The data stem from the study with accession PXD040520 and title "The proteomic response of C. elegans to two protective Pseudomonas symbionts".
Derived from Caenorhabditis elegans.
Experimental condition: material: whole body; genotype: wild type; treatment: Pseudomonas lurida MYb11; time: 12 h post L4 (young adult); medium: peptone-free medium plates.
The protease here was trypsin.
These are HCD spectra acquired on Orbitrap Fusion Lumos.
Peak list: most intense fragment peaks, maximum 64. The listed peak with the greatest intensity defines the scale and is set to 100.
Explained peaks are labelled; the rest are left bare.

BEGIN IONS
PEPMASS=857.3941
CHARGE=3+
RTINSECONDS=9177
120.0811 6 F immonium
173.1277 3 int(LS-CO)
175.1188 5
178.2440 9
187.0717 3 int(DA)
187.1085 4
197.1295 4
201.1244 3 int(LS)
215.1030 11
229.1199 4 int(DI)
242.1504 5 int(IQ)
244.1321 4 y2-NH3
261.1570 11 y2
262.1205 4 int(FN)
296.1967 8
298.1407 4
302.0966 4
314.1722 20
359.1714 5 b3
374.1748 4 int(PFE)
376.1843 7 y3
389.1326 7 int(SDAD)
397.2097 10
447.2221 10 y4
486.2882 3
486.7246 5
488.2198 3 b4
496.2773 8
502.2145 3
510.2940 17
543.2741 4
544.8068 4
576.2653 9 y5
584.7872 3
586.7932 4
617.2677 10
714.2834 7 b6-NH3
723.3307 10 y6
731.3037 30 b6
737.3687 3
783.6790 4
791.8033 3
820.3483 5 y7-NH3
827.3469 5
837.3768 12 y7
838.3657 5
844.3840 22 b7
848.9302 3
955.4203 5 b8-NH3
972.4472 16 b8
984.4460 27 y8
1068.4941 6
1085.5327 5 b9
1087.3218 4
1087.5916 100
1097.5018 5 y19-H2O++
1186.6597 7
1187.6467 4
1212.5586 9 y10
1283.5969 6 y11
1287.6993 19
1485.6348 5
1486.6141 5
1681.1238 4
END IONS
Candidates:
  NPFEENIQLSDADIFNFEADNK [99%]
PTMs: none | Theoretical neutral mass: 2569.1609 Da | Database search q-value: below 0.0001 | Protein match: Leucine--tRNA ligase (lars-1, Q09996) | Location: 1140-1161 | Species: Caenorhabditis elegans | Order taken from the database: N1-F3, E5-N6, S10-D11, D13-I14, N21-K22